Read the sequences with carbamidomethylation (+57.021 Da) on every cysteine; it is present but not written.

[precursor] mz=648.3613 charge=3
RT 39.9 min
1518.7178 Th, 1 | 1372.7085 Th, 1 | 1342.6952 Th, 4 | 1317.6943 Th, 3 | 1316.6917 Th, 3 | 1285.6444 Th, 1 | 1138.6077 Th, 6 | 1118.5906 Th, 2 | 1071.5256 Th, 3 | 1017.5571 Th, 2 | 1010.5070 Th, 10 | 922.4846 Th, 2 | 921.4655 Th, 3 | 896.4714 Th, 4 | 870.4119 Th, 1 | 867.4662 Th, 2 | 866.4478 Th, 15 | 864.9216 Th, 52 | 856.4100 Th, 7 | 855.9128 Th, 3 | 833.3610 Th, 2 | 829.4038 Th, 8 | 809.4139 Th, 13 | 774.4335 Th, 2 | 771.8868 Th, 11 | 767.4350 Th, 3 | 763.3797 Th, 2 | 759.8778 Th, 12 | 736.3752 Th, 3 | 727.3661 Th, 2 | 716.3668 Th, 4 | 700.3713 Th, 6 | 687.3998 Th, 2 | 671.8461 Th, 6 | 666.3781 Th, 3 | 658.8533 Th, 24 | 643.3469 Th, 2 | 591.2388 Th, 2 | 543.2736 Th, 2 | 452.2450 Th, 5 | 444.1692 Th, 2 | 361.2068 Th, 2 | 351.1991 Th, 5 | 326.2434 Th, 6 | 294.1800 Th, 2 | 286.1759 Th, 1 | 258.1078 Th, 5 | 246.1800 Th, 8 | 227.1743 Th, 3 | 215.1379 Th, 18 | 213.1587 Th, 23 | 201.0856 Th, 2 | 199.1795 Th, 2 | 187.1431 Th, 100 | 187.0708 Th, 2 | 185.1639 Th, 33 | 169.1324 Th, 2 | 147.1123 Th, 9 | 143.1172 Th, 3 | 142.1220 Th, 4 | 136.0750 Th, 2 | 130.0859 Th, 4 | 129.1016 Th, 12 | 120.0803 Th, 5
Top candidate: VLLVSDPTTDKSAAALDVK 99%
Bonds covered: 12 of 18; From protein: Insulin-degrading enzyme (CELE_F44E7.4, O16249)
Interpreted peaks:
1518.7178 Th, 1 = unknown | 1372.7085 Th, 1 = unknown | 1342.6952 Th, 4 = unknown | 1317.6943 Th, 3 = y13+i | 1316.6917 Th, 3 = y13 | 1285.6444 Th, 1 = unknown | 1138.6077 Th, 6 = unknown | 1118.5906 Th, 2 = y11 | 1071.5256 Th, 3 = unknown | 1017.5571 Th, 2 = y10 | 1010.5070 Th, 10 = unknown | 922.4846 Th, 2 = unknown | 921.4655 Th, 3 = unknown | 896.4714 Th, 4 = unknown | 870.4119 Th, 1 = unknown | 867.4662 Th, 2 = unknown | 866.4478 Th, 15 = unknown | 864.9216 Th, 52 = unknown | 856.4100 Th, 7 = unknown | 855.9128 Th, 3 = unknown | 833.3610 Th, 2 = unknown | 829.4038 Th, 8 = unknown | 809.4139 Th, 13 = y16^2 | 774.4335 Th, 2 = y8 | 771.8868 Th, 11 = unknown | 767.4350 Th, 3 = unknown | 763.3797 Th, 2 = unknown | 759.8778 Th, 12 = y15^2 | 736.3752 Th, 3 = unknown | 727.3661 Th, 2 = unknown | 716.3668 Th, 4 = y14^2 | 700.3713 Th, 6 = unknown | 687.3998 Th, 2 = y7 | 671.8461 Th, 6 = unknown | 666.3781 Th, 3 = unknown | 658.8533 Th, 24 = y13^2 | 643.3469 Th, 2 = unknown | 591.2388 Th, 2 = unknown | 543.2736 Th, 2 = int(PTTDK) | 452.2450 Th, 5 = unknown | 444.1692 Th, 2 = unknown | 361.2068 Th, 2 = y3 | 351.1991 Th, 5 = unknown | 326.2434 Th, 6 = b3 | 294.1800 Th, 2 = unknown | 286.1759 Th, 1 = unknown | 258.1078 Th, 5 = unknown | 246.1800 Th, 8 = y2 | 227.1743 Th, 3 = unknown | 215.1379 Th, 18 = unknown | 213.1587 Th, 23 = b2 | 201.0856 Th, 2 = unknown | 199.1795 Th, 2 = unknown | 187.1431 Th, 100 = unknown | 187.0708 Th, 2 = unknown | 185.1639 Th, 33 = a2 | 169.1324 Th, 2 = unknown | 147.1123 Th, 9 = y1 | 143.1172 Th, 3 = unknown | 142.1220 Th, 4 = unknown | 136.0750 Th, 2 = unknown | 130.0859 Th, 4 = y1-17 | 129.1016 Th, 12 = y1-18 | 120.0803 Th, 5 = unknown

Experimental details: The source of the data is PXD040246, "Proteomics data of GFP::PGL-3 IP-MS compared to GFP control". Derived from Caenorhabditis elegans. Recorded for this sample: material: embryos; treatment: heat stress (26 °C); extract: GFP-Trap immunoprecipitation. Protein digestion was performed with trypsin. Acquired on Orbitrap Exploris 480 with HCD.